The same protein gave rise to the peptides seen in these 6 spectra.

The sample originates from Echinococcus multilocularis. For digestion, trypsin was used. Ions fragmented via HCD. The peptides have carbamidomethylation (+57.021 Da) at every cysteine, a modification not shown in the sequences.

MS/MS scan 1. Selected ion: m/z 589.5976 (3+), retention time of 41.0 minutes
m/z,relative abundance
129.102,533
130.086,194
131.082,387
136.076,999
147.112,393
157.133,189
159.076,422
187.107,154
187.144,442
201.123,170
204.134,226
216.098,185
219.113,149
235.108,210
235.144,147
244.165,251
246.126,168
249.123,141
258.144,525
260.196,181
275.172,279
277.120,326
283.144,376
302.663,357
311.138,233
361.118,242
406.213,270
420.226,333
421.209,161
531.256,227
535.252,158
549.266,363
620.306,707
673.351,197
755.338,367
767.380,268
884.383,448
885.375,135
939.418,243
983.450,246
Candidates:
1) SAVYFEMGDFAECIK (confidence 0.99)
What each peak is: y1 at 147.112; y2 at 260.196; y3 at 420.226; y4 at 549.266; y5 at 620.306; y6 at 767.380; y8 at 939.418; b2 at 159.076; b3 at 258.144; b4 at 421.209; b8 at 885.375; y1-H2O at 129.102; y1-NH3 at 130.086; y4-H2O at 531.256; a2 at 131.082; internal FA at 219.113; internal FE-CO at 249.123; internal FE at 277.120; internal YF-CO at 283.144; internal YF at 311.138; internal AEC at 361.118; immonium Y at 136.076
Probably mixed in: TGLSVSQIVEGYEMAGK [z=3] - y2 at 204.134; y3 at 275.172; y4 at 406.213; y5 at 535.252; b7 at 673.351; y7 at 755.338; y8 at 884.383; y9 at 983.450

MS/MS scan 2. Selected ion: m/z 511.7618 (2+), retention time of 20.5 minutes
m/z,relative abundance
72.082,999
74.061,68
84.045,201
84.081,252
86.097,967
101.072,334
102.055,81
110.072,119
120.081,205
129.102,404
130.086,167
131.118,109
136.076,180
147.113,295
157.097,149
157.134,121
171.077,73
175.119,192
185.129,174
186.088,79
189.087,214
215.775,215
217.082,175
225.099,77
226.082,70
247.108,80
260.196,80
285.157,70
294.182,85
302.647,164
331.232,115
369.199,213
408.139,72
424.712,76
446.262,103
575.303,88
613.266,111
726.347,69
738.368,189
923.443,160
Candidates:
1) VGQYEDALK (confidence 0.99)
What each peak is: y1 at 147.113; y2 at 260.196; y3 at 331.232; y4 at 446.262; y5 at 575.303; y6 at 738.368; y8 at 923.443; b2 at 157.097; b3 at 285.157; y1-NH3 at 130.086; y7-H2O++ at 424.712; a2 at 129.102; internal AL-CO at 157.134; internal AL at 185.129; internal GQ at 186.088; internal YED at 408.139; immonium V at 72.082; immonium E-H2O at 84.045; immonium K-NH3 at 84.081; immonium L/I at 86.097; immonium Q at 101.072; immonium E at 102.055; immonium Y at 136.076

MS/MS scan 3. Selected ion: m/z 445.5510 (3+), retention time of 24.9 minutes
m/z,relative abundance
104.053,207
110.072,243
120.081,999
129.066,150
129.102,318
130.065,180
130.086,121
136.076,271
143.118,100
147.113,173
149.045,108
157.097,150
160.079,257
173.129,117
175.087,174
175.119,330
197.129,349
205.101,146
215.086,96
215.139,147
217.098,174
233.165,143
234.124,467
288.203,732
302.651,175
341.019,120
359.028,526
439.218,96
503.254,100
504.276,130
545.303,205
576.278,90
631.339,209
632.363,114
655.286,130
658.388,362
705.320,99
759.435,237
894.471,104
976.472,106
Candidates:
1) NFPSAIEHYEK (confidence 0.99)
What each peak is: y1 at 147.113; y3 at 439.218; y4 at 576.278; y5 at 705.320; y8 at 976.472; y1-H2O at 129.102; y1-NH3 at 130.086; a2 at 234.124; immonium H at 110.072; immonium F at 120.081; immonium Y at 136.076

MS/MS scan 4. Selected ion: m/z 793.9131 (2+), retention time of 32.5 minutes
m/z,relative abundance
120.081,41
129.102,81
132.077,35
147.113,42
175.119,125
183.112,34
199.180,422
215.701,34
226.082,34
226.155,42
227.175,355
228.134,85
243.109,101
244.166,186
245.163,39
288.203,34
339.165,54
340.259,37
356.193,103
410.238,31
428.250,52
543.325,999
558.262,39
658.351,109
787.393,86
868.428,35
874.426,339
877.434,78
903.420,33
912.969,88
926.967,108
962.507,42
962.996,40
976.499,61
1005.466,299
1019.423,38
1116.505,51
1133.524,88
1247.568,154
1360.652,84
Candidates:
1) LILNQMSEDPSALR (confidence 0.99)
What each peak is: y1 at 175.119; y2 at 288.203; y5 at 543.325; y6 at 658.351; y7 at 787.393; y8 at 874.426; y9 at 1005.466; y10 at 1133.524; y11 at 1247.568; y12 at 1360.652; b2 at 227.175; b3 at 340.259; y10-NH3 at 1116.505; y10-H2O++ at 558.262; a2 at 199.180; internal LN at 228.134; internal NQ at 243.109; internal LNQ at 356.193

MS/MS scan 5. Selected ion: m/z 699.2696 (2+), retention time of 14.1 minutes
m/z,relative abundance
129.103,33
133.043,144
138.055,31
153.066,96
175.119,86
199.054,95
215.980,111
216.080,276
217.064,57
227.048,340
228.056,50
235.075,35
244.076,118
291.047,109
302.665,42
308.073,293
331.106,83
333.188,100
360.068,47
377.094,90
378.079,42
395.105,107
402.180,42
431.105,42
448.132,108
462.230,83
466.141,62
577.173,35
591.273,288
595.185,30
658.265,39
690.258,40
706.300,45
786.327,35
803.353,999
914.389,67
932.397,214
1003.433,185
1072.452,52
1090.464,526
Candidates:
1) CM(ox)SAEPDEESAR (confidence 0.99)
What each peak is: y1 at 175.119; y3 at 333.188; y4 at 462.230; y5 at 591.273; y6 at 706.300; y7 at 803.353; y7++ at 402.180; y8 at 932.397; y9 at 1003.433; y10 at 1090.464; b2 at 308.073; b3 at 395.105; b4 at 466.141; b5 at 595.185; y7-NH3 at 786.327; y8-H2O at 914.389; y10-H2O at 1072.452; b2-CH4SO at 244.076; b3-CH4SO at 331.106; b3-H2O at 377.094; b4-H2O at 448.132; b5-H2O at 577.173; a1 at 133.043; precursor-H2O++ at 690.258; internal M(ox)S-H2O at 217.064; internal M(ox)S at 235.075

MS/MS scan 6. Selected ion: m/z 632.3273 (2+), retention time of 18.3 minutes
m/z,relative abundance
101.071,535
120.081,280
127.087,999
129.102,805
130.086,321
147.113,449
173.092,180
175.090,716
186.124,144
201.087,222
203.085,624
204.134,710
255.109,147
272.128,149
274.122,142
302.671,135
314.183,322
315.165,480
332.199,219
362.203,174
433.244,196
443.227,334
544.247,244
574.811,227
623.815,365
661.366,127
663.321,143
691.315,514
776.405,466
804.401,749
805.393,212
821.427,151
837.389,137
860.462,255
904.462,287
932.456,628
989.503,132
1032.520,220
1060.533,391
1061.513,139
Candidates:
1) DRGNTFLQQGK (confidence 0.99)
What each peak is: y1 at 147.113; y2 at 204.134; y10++ at 574.811; b5 at 544.247; b6 at 691.315; b7 at 804.401; b8 at 932.456; y1-H2O at 129.102; y1-NH3 at 130.086; y2-H2O at 186.124; y3-H2O at 314.183; y3-NH3 at 315.165; y4-NH3 at 443.227; b2-NH3 at 255.109; a6 at 663.321; a7 at 776.405; a8 at 904.462; precursor-NH3++ at 623.815; immonium Q at 101.071; immonium F at 120.081

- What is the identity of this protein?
  Stress-induced-phosphoprotein 1 (EmuJ_000264900, A0A087W2F4).

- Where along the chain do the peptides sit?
  DRGNTFLQQGK (51-61), VGQYEDALK (93-101), NFPSAIEHYEK (269-279), SAVYFEMGDFAECIK (295-309), CMSAEPDEESAR (500-511), LILNQMSEDPSALR (531-544).

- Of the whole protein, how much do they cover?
  72/568 residues (13%).